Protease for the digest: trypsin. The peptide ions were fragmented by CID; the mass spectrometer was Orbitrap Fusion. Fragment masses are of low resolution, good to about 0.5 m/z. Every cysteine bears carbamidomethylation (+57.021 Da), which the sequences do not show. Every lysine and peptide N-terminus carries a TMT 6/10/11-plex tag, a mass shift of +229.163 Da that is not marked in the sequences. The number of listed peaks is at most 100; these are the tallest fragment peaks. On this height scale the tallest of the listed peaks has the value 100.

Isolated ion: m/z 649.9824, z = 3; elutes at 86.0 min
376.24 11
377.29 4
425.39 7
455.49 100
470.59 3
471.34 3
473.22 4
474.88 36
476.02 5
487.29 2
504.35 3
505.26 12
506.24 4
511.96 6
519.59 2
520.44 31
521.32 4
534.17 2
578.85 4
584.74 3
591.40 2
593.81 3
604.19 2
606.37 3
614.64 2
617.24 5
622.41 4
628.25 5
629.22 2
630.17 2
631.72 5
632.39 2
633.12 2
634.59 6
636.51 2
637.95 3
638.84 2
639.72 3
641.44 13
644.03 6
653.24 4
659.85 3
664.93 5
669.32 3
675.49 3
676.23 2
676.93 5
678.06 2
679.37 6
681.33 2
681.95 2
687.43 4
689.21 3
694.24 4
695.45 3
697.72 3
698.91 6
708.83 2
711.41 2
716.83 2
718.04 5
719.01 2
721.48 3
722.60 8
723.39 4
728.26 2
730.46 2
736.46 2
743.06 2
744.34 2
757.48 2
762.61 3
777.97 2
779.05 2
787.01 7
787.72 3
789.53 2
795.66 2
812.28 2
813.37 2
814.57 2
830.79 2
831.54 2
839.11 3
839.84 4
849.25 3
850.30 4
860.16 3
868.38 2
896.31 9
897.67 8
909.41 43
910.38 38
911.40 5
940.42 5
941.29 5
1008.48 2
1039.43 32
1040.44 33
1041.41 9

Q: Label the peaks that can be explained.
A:
- y1, 376.24
- y2, 505.26
- y5, 909.41
- y5++, 455.49
- y6, 1008.48
- b4, 617.24
- b6, 940.42
- b7, 1039.43
- b7++, 520.44
- b10++, 722.60
- y1 M+1, 377.29
- y2 M+1, 506.24

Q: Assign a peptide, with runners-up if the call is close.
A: {"ESGNYCVPCFEK": 0.99}

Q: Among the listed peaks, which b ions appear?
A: b4, b6, b7 and b10.

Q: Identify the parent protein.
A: Four and a half LIM domains protein 5 (FHL5, Q5TD97), residues 146 to 157.

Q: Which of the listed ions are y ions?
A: y1, y2, y5 and y6.